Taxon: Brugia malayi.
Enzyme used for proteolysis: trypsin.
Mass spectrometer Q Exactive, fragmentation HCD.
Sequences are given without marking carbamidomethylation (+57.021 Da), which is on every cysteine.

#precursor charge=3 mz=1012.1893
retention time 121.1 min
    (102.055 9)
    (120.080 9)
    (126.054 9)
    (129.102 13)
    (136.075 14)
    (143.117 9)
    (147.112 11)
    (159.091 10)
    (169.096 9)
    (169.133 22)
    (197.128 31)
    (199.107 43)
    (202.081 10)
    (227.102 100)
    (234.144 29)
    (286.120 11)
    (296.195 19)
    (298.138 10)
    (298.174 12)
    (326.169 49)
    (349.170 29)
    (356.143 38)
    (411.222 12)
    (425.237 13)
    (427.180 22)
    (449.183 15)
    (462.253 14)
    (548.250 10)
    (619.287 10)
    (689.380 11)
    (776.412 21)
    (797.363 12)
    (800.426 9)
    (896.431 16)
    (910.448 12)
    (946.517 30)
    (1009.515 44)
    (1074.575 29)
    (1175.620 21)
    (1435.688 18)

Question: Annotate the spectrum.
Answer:
147.112	y1
234.144	y2
349.170	y3
462.253	y4
689.380	y6
776.412	y7
946.517	y9
1074.575	y11
1175.620	y12
800.426	y16 2+
197.128	b2
296.195	b3
896.431	b8
1009.515	b9
1435.688	b13
129.102	y1-H2O
169.133	a2
169.096	int AP
199.107	int PE-CO
202.081	int SN
227.102	int PE
298.138	int EAP
326.169	int PEV
356.143	int PEE
411.222	int PVVD
425.237	int PEVV
427.180	int PEEA
102.055	immonium E

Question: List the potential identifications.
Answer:
  VPVVDEEQLPEEAPEVVTGAGLSNLIDSK | 99%

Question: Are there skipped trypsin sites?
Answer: No missed sites.